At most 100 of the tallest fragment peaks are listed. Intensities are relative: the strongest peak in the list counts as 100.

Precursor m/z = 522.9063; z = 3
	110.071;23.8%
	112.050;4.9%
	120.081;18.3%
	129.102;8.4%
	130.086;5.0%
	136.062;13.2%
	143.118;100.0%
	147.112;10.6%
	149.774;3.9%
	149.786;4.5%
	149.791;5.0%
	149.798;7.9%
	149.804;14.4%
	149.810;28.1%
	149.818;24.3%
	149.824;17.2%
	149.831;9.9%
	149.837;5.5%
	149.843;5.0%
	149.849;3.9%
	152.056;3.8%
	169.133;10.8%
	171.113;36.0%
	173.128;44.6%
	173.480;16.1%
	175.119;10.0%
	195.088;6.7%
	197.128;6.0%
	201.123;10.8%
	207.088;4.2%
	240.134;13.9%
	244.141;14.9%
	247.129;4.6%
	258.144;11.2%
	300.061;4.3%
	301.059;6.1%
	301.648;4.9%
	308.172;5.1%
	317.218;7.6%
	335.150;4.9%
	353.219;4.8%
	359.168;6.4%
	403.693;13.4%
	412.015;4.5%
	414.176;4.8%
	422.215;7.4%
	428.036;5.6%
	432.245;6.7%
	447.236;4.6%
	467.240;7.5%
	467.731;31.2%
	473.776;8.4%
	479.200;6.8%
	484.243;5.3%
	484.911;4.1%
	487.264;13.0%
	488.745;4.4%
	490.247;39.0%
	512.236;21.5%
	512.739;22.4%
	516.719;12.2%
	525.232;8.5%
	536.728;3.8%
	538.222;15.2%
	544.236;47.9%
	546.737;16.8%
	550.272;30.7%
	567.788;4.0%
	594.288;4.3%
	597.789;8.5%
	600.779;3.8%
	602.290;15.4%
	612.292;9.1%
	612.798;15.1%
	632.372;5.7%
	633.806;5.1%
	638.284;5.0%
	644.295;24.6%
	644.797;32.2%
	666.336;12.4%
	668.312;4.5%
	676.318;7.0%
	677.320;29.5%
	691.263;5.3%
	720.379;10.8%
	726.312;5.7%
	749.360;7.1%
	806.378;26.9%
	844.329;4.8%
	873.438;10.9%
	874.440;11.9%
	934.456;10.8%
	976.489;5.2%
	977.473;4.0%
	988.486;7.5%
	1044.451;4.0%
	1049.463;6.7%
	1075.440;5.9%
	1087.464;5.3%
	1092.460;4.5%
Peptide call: HGLNAGLGFDKDS[Phospho]R (prob. 0.99)
Elemental formula: C63H100N21O24P; Calculated monoisotopic mass: 1565.6988 Da; Intensity explained: 23%; Cleavages seen: 7 of 13; Taxon: Alicyclobacillus acidoterrestris; Precursor neutral mass: 1565.697 Da
Peak labels: prec-H3PO4^3 at 490.247 | b6 at 550.272 | y7-H3PO4 at 806.378 | H immonium at 110.071 | F immonium at 120.081 | y5-H3PO4 at 602.290 | y2-H3PO4 at 244.141 | y7-H3PO4^2 at 403.693 | y4-H3PO4 at 487.264 | y13-H3PO4^2 at 666.336 | b8 at 720.379 | y1 at 175.119 | b4 at 422.215 | y6-H3PO4 at 749.360 | b2 at 195.088 | y3-H3PO4 at 359.168 | y9-H3PO4 at 976.489 | b3 at 308.172 | y5-H3PO4^2 at 301.648 | b5^2 at 247.129 | y9-H3PO4^2 at 488.745

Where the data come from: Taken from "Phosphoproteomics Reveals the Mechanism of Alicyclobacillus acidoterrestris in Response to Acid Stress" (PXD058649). Organism(s): Alicyclobacillus acidoterrestris. Experimental condition: material: cells; medium: AAM medium. Proteins were digested with trypsin. Instrument = Q Exactive HF; fragmentation = HCD.